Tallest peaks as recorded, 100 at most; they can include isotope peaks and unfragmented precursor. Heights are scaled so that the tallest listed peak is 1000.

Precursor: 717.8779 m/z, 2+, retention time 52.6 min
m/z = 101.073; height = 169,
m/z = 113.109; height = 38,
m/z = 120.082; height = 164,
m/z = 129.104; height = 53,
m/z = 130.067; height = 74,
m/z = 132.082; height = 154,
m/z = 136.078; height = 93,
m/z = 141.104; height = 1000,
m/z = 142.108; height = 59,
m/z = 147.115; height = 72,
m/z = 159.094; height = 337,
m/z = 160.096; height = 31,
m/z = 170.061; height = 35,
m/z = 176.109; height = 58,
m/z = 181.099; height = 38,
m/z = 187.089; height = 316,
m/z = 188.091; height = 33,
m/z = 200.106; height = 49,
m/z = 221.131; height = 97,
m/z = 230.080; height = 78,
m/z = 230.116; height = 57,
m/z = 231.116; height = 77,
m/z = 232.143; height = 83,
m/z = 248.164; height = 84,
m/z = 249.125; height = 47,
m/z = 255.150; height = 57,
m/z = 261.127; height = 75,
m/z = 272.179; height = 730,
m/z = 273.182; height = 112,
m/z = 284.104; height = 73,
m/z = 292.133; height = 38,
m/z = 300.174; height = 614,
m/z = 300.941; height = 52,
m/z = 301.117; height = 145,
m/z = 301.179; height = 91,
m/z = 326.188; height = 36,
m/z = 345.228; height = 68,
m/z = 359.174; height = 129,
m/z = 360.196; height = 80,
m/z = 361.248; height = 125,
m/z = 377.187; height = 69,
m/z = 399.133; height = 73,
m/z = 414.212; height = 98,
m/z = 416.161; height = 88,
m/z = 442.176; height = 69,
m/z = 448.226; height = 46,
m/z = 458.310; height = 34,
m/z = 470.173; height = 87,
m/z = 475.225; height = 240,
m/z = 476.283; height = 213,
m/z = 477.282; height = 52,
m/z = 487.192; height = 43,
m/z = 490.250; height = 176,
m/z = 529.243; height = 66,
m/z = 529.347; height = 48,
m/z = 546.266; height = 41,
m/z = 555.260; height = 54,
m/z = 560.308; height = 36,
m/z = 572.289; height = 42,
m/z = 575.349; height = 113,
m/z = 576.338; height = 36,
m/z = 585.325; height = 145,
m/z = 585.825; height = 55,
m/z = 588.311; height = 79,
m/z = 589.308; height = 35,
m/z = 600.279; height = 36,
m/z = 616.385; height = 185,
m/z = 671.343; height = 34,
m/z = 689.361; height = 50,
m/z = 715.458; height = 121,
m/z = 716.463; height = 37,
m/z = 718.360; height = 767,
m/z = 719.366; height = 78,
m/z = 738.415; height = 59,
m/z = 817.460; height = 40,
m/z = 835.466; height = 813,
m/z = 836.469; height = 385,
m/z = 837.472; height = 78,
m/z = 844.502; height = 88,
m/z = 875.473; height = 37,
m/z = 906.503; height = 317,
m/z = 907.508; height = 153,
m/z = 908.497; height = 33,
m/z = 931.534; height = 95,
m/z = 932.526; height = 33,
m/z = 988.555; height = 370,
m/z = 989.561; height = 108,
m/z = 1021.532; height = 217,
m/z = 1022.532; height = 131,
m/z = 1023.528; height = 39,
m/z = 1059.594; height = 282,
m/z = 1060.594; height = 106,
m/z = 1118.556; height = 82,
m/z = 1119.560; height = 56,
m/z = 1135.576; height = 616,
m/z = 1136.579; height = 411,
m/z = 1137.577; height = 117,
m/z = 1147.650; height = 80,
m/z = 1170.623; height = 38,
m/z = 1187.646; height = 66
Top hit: LWNDAPYVDLTK (confidence 0.99)
PTMs: none
Chemical formula: C67H99N15O20
Mass error: +15.4 ppm
Backbone bonds with an ion: 10 of 11
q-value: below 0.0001
From protein: Ribosomal silencing factor RsfS (rsfS, A0A9Q3SZ21)
Residues whose order the peaks leave open: L1-W2
Fragment ions:
ion	m/z
y1	147.115
y2	248.164
y3	361.248
y4	476.283
y5	575.349
y6	738.415
y7	835.466
y8	906.503
y9	1021.532
y10	1135.576
b2	300.174
b3	414.212
b4	529.243
b5	600.279
y1-H2O	129.104
y7-H2O	817.460
y10-NH3	1118.556
a2	272.179
a5	572.289
int(ND)	230.080
int(PY)	261.127
int(NDA)	301.117
int(PYV)	360.196
int(WND)	416.161
int(PYVD)	475.225
int(PYVDL)	588.311
int(PYVDLT)	689.361
Y immonium	136.078
W immonium	159.094
W immonium isotope	160.096
a2 isotope	273.182
b2 isotope	301.179
y4 isotope	477.282
y7 isotope	836.469
y7 2nd isotope	837.472
y8 isotope	907.508
y9 isotope	1022.532
y9 2nd isotope	1023.528
y10-NH3 isotope	1119.560
y10 isotope	1136.579
y10 2nd isotope	1137.577

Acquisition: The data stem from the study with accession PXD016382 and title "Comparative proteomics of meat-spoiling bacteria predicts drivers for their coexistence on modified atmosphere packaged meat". Experimental condition: material: bacterial cells; medium: meat simulation medium; time: exponential growth phase. For digestion, trypsin was used. Spectra were acquired by HCD fragmentation; the instrument was Q Exactive HF-X.